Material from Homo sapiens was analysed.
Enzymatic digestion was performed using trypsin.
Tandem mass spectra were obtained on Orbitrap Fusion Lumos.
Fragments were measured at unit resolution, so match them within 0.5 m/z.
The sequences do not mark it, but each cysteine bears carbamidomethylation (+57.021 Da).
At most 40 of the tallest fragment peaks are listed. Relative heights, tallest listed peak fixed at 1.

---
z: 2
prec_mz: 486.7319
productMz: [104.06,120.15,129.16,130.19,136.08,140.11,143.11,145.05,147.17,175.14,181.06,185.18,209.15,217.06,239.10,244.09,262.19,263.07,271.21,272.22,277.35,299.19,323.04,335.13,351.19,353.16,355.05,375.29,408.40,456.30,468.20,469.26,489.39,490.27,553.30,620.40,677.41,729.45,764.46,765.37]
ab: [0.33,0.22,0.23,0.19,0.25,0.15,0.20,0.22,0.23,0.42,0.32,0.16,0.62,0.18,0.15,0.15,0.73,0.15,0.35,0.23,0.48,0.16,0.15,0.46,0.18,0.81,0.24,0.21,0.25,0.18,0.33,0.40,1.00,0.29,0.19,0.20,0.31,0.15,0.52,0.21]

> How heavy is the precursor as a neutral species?
The value is 971.449 Da, the product of (m/z − 1.00728) and 2.

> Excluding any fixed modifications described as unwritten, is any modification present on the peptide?
Yes. Present: cyclisation to pyroglutamate on the N-terminus.

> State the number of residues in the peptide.
Length: 9 residues.

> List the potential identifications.
[-17.0265]-QPSGMNISR
Probability correct: 0.99
Close rivals: none close

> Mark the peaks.
104.06 imm(M)
175.14 y1+
181.06 a2+
209.15 b2+
244.09 y2-H2O+
262.19 y2+
353.16 b4+
375.29 y3+
489.39 y4+
490.27 y4+ M+1
620.40 y5+
677.41 y6+
764.46 y7+
765.37 y7+ M+1

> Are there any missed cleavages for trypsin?
None.

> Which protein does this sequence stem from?
Ubinuclein-2 (UBN2, Q6ZU65), residues 1113 to 1121.

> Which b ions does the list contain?
b2 and b4.

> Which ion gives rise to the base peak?
Identity of m/z 489.39: y4+ - the last 4 residues (NISR), charge 1+.